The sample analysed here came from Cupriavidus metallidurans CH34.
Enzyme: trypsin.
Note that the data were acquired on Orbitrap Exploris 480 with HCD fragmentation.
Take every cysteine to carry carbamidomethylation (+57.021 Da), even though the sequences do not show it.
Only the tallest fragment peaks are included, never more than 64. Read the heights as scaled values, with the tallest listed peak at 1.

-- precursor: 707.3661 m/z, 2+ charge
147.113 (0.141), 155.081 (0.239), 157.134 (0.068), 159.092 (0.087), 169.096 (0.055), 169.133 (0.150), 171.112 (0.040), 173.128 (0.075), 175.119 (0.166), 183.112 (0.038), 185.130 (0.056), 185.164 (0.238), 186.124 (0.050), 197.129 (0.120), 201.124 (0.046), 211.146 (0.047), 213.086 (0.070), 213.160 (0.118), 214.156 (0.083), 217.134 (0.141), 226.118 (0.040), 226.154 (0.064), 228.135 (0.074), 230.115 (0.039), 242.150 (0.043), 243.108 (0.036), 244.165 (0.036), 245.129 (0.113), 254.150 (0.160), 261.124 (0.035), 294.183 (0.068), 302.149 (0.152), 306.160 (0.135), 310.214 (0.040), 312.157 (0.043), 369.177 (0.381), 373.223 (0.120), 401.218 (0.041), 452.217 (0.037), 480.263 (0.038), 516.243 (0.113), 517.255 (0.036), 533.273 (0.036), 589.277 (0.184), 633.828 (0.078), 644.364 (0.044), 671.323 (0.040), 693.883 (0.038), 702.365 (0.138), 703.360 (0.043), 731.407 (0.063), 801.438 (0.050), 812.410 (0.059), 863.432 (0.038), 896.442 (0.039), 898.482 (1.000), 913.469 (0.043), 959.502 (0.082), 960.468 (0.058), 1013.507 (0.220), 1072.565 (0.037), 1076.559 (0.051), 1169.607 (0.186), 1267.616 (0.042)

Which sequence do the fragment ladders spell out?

From precursor m/z 707.3661 and charge 2+, the neutral mass comes to 1412.718 Da.

With water plus a proton (19.018) as the starting point, the y ladder from the C-terminus reads:
y1 175.119: +156.101 = R
y2 306.160: +131.041 = M
y ion 589.277: +283.117 = maybe P + W; order not shown
y ion 702.365: +113.088 = L/I
y ion 801.438: +99.073 = V
y ion 898.482: +97.044 = P
y ion 1013.507: +115.025 = D
y ion 1169.607: +156.100 = maybe R, or G + V; order not shown
What is left from the last y ion to MH+: 244.12 = maybe F + P, or L/I + M; order not shown

The b ions, taken from the N-terminus, build up from a proton (1.007):
b2 245.129: +244.122 = maybe F + P, or L/I + M; order not shown
b3 302.149: +57.020 = G
b4 401.218: +99.069 = V
b5 516.243: +115.025 = D

So far the sequence reads [gap 244.122]GVDPVL[gap 283.117]MR, with masses in place of the unread parts. L is written for L/I.

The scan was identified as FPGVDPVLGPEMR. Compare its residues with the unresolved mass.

FP accounts for the 244.122 gap (calc. 244.121).
GPE accounts for the 283.117 gap (calc. 283.117).
Its calculated mass is 1412.712 Da, and the precursor gives 1412.718.

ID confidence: confident
Peak labels: 155.081 = internal PG | 169.133 = internal PV-CO | 171.112 = internal LG | 175.119 = y1 | 185.164 = internal VL-CO | 197.129 = internal PV | 213.086 = internal DP | 213.160 = internal VL | 217.134 = a2 | 245.129 = b2 | 254.150 = internal PGV | 302.149 = b3 | 306.160 = y2 | 310.214 = internal PVL | 312.157 = internal VDP | 369.177 = internal PGVD | 373.223 = a4 | 401.218 = b4 | 516.243 = b5 | 589.277 = y5 | 633.828 = y12^2 | 702.365 = y6 | 801.438 = y7 | 898.482 = y8 | 1013.507 = y9 | 1169.607 = y11